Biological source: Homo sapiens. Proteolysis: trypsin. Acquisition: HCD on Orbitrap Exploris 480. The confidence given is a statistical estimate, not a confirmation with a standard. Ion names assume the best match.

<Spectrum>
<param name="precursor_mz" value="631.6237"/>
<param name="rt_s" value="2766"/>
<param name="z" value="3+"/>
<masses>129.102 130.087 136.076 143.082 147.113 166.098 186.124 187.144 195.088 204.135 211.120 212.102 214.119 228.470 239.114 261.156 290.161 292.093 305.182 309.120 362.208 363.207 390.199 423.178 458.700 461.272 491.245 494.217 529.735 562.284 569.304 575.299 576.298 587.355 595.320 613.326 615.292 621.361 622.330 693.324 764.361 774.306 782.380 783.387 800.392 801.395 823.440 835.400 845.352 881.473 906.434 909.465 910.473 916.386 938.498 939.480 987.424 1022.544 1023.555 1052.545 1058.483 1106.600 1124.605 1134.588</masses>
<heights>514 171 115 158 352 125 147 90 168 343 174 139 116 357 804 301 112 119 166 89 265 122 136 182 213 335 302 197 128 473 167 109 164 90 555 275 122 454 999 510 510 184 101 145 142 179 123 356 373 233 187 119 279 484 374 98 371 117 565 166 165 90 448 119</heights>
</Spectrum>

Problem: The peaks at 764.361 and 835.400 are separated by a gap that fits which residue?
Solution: The step is 71.039; alanine (A) has residue mass 71.037 and matches it.

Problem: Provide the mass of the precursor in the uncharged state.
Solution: The expression (m/z − 1.00728) × 3 evaluates to 1891.849 Da.

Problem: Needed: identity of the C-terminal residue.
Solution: Lysine (K)

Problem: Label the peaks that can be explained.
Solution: {"y1 +K": 147.113, "y2 +G": 204.135, "y3 +G": 261.156, "y4 +E": 390.199, "y5 +T": 491.245, "y6 +A": 562.284, "y7 +M": 693.324, "y8 +A": 764.361, "y9 +A": 835.400, "y10 +A": 906.434, "b7": 845.352, "b7^2+": 423.178, "b8 +A": 916.386, "b8^2+": 458.700, "b9 +A": 987.424, "b9^2+": 494.217, "b10^2+ +A": 529.735, "y1-H2O": 129.102, "y1-NH3": 130.087, "y2-H2O": 186.124, "int. AAA": 214.119}

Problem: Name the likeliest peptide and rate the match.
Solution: KEEEEEAAAAAAMATEGGK [near certain]
Looks chimeric with: NPNGPYPYTLK, charge 2, m/z 632.32; its peaks: b2 212.102, y5 621.361, y7 881.473, y8 938.498, y9 1052.545